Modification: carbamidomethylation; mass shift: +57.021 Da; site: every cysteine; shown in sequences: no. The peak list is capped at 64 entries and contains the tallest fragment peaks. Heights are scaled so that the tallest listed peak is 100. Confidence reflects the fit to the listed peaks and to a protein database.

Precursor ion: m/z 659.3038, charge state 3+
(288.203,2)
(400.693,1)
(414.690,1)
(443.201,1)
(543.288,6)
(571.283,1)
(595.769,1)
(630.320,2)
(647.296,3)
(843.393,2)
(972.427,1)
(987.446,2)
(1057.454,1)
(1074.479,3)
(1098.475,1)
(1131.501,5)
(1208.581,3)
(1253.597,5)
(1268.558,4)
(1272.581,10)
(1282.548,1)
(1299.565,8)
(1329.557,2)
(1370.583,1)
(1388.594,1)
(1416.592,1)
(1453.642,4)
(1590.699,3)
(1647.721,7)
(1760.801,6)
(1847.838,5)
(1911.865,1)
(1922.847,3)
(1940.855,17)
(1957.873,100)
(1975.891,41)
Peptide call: not identified
Measured neutral mass: 1974.890 Da

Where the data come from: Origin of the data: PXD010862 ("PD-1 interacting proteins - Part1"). The material is from Mus musculus. The sample: material: CD4+ effector T cells; extract: Strep-Tactin affinity purification of PD-1 complexes. Digestion of the proteins employed trypsin. The peptides were measured on Orbitrap Fusion Lumos. Multiply charged fragments may be listed at their singly charged m/z, since the data were charge-deconvoluted.